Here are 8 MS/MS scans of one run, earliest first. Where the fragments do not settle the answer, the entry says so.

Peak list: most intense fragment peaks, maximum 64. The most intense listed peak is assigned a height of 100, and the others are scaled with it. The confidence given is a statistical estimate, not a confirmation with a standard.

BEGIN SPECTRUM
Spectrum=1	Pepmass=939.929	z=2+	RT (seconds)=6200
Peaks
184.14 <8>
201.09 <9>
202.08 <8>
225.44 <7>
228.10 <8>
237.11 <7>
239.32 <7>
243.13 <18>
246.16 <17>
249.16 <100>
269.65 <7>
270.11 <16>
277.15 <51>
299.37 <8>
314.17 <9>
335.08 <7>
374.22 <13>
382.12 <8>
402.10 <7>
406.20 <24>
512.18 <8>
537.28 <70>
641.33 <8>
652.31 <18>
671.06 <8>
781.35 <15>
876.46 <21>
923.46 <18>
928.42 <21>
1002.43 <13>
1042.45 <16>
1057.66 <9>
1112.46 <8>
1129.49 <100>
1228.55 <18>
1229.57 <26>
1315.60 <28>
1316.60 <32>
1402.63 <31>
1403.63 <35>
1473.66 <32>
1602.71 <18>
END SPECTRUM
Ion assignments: 201.09 is internal EA; 202.08 is internal SN; 243.13 is internal LE; 246.16 is y(2); 249.16 is a(2); 277.15 is b(2); 314.17 is internal LEA; 374.22 is y(3); 406.20 is b(3); 537.28 is y(4); 652.31 is y(5); 781.35 is y(6); 928.42 is y(7); 1042.45 is y(8); 1112.46 is y(9)-NH3; 1129.49 is y(9); 1228.55 is y(10); 1229.57 is y(10) M+1; 1315.60 is y(11); 1316.60 is y(11) M+1; 1402.63 is y(12); 1403.63 is y(12) M+1; 1473.66 is y(13); 1602.71 is y(14)
Sequence: YLEASSVSNFEDYQAR (very strong)
Mods: none
Theoretical neutral mass: 1877.8432 Da
From protein: Serine--tRNA ligase (serS, Q8KES6)
Residues: 351-366

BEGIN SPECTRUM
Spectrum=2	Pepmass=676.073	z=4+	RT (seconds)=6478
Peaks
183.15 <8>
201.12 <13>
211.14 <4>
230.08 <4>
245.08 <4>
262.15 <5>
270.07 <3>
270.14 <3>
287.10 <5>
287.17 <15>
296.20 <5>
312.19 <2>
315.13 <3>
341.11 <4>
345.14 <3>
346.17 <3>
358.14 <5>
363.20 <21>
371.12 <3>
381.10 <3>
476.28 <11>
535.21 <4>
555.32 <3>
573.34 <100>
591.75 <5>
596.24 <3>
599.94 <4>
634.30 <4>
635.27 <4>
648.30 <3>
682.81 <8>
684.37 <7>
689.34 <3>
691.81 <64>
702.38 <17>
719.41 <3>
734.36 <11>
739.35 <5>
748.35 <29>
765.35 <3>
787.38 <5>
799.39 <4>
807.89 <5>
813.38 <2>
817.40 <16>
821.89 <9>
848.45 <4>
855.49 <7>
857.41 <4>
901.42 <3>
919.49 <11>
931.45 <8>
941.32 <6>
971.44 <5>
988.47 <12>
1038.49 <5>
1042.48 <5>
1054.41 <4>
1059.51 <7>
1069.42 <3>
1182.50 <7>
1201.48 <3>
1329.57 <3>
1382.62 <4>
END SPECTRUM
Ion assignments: 183.15 is internal PI-CO; 201.12 is b(2); 211.14 is internal PI; 230.08 is internal DN; 245.08 is internal DE; 262.15 is y(2); 287.10 is internal GND; 287.17 is y(5)^2+; 296.20 is b(3)-H2O; 312.19 is internal PIT; 345.14 is internal TGAD; 346.17 is y(3)-NH3; 358.14 is internal AGND; 363.20 is y(3); 476.28 is y(4); 555.32 is y(5)-H2O; 573.34 is y(5); 634.30 is b(12)^2+; 682.81 is b(13)-H2O^2+; 684.37 is y(6)-H2O; 691.81 is b(13)^2+; 702.38 is y(6); 739.35 is b(14)-H2O^2+; 748.35 is b(14)^2+; 787.38 is b(7); 799.39 is y(7)-H2O; 817.40 is y(7); 821.89 is b(15)^2+; 857.41 is b(16)^2+; 901.42 is b(8); 931.45 is y(8); 971.44 is y(9)-NH3; 988.47 is y(9); 1038.49 is b(9); 1042.48 is y(10)-NH3; 1059.51 is y(10); 1382.62 is b(13)
Sequence: ISIKDDDNHTGADLFAGNDEPITSR (very strong)
Mods: none
Theoretical neutral mass: 2700.2627 Da
From protein: Uncharacterized protein (CT1940, Q8KB51)
Residues: 375-399

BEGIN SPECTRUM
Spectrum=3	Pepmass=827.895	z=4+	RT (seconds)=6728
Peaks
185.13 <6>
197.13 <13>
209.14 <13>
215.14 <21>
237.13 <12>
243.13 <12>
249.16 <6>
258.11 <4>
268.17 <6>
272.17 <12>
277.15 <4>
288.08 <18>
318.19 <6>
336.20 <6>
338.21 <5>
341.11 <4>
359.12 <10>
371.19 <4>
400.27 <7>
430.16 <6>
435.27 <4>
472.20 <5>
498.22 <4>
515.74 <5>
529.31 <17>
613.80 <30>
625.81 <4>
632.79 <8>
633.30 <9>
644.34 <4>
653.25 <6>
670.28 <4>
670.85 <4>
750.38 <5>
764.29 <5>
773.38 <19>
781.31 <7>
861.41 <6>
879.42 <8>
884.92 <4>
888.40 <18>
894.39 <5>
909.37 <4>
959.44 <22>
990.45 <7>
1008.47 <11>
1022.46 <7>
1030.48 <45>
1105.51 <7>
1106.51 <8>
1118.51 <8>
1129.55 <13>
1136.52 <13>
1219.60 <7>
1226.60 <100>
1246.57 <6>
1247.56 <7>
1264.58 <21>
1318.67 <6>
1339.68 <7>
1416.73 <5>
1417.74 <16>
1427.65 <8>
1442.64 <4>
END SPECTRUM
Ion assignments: 185.13 is internal LA; 197.13 is internal PV; 215.14 is a(2); 243.13 is b(2); 249.16 is internal YL-CO; 258.11 is internal QE; 268.17 is internal PVA; 272.17 is y(2); 277.15 is internal YL; 288.08 is internal DGD; 338.21 is b(3)-H2O; 359.12 is internal ADGD; 371.19 is internal LQE; 400.27 is y(3); 515.74 is y(9)^2+; 529.31 is y(4); 613.80 is y(11)^2+; 632.79 is b(10)^2+; 633.30 is b(10)^2+ M+1; 644.34 is y(5); 750.38 is b(6); 773.38 is y(6); 861.41 is b(7)-H2O; 879.42 is b(7); 884.92 is y(17)^2+; 888.40 is y(7); 959.44 is y(8); 990.45 is b(8)-H2O; 1008.47 is b(8); 1030.48 is y(9); 1118.51 is b(9)-H2O; 1129.55 is y(10); 1136.52 is b(9); 1226.60 is y(11); 1246.57 is b(10)-H2O; 1247.56 is b(10)-NH3; 1264.58 is b(10); 1339.68 is y(12); 1427.65 is b(11)
Sequence: EILQEHEEQQYLAADGDLPVAADEDEKPR (very strong)
Mods: none
Theoretical neutral mass: 3307.5481 Da
From protein: Segregation and condensation protein B (scpB, Q8KF54)
Residues: 176-204

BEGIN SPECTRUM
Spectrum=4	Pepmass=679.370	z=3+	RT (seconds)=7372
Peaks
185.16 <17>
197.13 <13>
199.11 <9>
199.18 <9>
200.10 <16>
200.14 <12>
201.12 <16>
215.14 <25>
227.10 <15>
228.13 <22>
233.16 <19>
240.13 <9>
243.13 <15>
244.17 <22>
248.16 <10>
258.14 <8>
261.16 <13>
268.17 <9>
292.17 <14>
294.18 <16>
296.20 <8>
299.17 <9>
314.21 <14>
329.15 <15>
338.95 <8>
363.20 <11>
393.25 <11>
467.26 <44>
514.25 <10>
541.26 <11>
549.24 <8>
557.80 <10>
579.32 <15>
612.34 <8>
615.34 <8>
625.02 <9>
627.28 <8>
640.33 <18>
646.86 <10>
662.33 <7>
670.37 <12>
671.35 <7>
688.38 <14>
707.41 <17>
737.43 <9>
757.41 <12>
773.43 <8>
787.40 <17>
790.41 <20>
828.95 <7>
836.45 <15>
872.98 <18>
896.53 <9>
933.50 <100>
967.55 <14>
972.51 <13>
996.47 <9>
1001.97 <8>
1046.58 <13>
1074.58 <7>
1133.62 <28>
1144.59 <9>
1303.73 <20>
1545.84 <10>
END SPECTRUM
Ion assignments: 197.13 is y(3)^2+; 199.11 is internal PE-CO; 200.10 is internal AQ; 200.14 is internal KA; 201.12 is internal IS; 215.14 is internal EL-CO; 227.10 is internal PE; 240.13 is internal EK-H2O; 243.13 is internal EL; 258.14 is internal EK; 292.17 is b(2); 294.18 is y(2); 296.20 is internal ISL-H2O; 314.21 is internal ISL; 329.15 is internal AQE; 363.20 is b(3); 393.25 is y(3); 467.26 is y(8)^2+; 541.26 is internal PEKGE; 579.32 is y(5); 615.34 is y(11)-NH3^2+; 625.02 is y(17)^3+; 640.33 is internal PEKGEV; 707.41 is y(6); 773.43 is y(14)^2+; 790.41 is b(7); 828.95 is y(15)-NH3^2+; 836.45 is y(7); 872.98 is y(16)^2+; 933.50 is y(8); 972.51 is b(9)-H2O; 1046.58 is y(9); 1133.62 is y(10); 1303.73 is y(12); 1545.84 is y(14)
Sequence: YKAQELGISLPEKGEVFK (strong)
Mods: none
Theoretical neutral mass: 2035.0990 Da
From protein: Citramalate synthase (leuA-1, Q8KES0)
Residues: 339-356

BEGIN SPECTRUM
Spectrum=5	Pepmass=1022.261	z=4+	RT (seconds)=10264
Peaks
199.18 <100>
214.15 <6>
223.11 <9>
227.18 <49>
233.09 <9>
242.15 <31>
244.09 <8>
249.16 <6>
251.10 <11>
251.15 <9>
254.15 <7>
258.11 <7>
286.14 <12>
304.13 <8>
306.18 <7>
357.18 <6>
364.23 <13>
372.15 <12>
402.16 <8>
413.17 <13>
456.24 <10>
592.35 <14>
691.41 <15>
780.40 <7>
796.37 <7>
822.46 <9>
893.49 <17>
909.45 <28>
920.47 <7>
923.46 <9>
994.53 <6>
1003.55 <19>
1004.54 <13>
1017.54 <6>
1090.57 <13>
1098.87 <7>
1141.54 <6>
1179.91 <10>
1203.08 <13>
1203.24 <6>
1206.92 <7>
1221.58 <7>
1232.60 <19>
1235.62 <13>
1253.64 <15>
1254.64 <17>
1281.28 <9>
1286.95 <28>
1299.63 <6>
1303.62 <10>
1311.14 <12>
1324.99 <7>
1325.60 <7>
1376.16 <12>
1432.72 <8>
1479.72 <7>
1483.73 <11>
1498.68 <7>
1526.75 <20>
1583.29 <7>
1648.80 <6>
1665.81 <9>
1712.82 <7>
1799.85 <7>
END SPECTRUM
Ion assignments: 199.18 is a(2); 227.18 is b(2); 242.15 is internal LGA; 920.47 is y(17)^2+; 1254.64 is b(11); 1324.99 is y(35)^3+; 1479.72 is b(13)-H2O
Sequence: LLILDM(+15.99)VIDDPENPNFDYLSHYILGAGM(+15.99)PFSVLGFK (weak)

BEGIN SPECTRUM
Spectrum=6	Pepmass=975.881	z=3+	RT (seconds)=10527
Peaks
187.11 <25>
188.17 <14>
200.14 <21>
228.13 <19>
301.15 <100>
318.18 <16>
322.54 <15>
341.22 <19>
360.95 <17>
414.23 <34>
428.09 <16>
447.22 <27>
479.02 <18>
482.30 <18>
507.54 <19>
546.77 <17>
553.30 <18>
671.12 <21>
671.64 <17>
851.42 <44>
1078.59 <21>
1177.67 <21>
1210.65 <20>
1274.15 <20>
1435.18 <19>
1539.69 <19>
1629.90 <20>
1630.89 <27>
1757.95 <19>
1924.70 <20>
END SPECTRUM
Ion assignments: 187.11 is b(2); 200.14 is internal NI-CO; 228.13 is internal NI; 301.15 is b(3); 318.18 is y(3); 341.22 is internal NIL; 414.23 is b(4); 447.22 is y(4); 553.30 is internal PEQVV; 851.42 is y(8); 1629.90 is y(15); 1630.89 is y(15) M+1
Sequence: SVNILISEAQLKPEQVVILGYAIENGK (strong)
Mods: none
Theoretical neutral mass: 2924.6223 Da
From protein: Hydrogenase, iron-sulfur binding protein, putative (CT1248, Q8KD09)
Residues: 86-112

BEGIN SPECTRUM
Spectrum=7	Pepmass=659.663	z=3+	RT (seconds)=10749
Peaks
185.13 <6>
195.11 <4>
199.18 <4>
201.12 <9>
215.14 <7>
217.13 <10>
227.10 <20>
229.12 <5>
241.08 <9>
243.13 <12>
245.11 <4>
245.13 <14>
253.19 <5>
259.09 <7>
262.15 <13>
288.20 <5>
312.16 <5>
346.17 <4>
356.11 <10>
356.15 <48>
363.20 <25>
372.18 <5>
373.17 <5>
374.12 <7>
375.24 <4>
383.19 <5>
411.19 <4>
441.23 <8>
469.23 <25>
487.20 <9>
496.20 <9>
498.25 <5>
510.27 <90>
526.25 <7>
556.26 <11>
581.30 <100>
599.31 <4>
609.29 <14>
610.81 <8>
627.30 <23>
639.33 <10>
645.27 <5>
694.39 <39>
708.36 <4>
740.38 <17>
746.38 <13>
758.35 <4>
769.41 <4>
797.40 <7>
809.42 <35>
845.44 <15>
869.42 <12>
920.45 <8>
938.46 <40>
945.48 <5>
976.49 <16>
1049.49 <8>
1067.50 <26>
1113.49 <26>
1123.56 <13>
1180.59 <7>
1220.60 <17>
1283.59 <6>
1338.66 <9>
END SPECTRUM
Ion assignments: 185.13 is internal AL; 201.12 is internal IS; 215.14 is internal EI-CO; 227.10 is internal PE; 229.12 is internal DL; 241.08 is internal EE-H2O; 243.13 is internal EI; 245.13 is y(2)-NH3; 259.09 is internal EE; 262.15 is y(2); 346.17 is y(3)-NH3; 356.11 is internal EED-H2O; 356.15 is internal PEE; 363.20 is y(3); 372.18 is internal EEI; 374.12 is internal EED; 469.23 is internal LPEE; 487.20 is internal LEED; 498.25 is a(5); 510.27 is y(4); 526.25 is b(5); 556.26 is internal PEEIS; 581.30 is y(5); 627.30 is internal PEEISA; 639.33 is b(6); 694.39 is y(6); 708.36 is b(7)-H2O; 769.41 is a(8); 797.40 is b(8); 809.42 is y(7); 920.45 is y(8)-H2O; 938.46 is y(8); 1049.49 is y(9)-H2O; 1067.50 is y(9); 1180.59 is y(10); 1338.66 is y(12)
Sequence: GLPEEISALEEDLAFTSR (very strong)
Mods: none
Theoretical neutral mass: 1975.9739 Da
From protein: C4-type zinc ribbon domain-containing protein (CT1375, Q8KCN8)
Residues: 11-28

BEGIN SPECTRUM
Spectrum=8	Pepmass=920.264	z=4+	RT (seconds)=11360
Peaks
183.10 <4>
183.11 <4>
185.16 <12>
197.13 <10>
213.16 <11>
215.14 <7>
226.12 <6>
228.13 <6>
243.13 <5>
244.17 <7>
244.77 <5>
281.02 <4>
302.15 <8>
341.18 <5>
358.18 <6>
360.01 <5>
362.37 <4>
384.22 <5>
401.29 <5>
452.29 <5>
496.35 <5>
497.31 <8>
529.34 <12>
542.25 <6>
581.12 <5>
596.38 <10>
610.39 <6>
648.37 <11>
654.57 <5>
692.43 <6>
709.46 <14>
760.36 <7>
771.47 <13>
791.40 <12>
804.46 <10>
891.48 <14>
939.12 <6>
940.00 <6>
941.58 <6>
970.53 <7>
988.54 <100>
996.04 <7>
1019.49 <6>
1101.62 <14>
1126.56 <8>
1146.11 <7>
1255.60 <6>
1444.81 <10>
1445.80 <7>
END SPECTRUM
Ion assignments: 185.16 is a(2); 197.13 is internal VP; 213.16 is b(2); 215.14 is internal IT; 228.13 is internal LN; 302.15 is internal PGF; 341.18 is internal PSGV; 384.22 is internal GLNV; 496.35 is b(5); 610.39 is b(6); 648.37 is y(6); 692.43 is b(7)-NH3; 709.46 is b(7); 804.46 is y(8); 891.48 is y(9); 970.53 is y(10)-H2O; 988.54 is y(10); 996.04 is y(19)^2+; 1101.62 is y(11); 1146.11 is y(22)^2+; 1444.81 is y(14)
Sequence: IVLGLNVPGFITYAQTIGYNVTNKLPSGVSSIVSR (strong)
Mods: none
Theoretical neutral mass: 3677.0192 Da
From protein: Chlorosome protein J (csmJ, O68983)
Residues: 99-133

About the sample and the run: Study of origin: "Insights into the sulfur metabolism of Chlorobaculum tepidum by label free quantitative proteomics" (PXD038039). Biological source: Chlorobaculum tepidum TLS. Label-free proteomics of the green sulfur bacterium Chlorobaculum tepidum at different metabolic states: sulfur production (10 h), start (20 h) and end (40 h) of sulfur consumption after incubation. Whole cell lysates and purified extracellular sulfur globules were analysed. Cleavage enzyme: trypsin. Method used for fragmentation: HCD.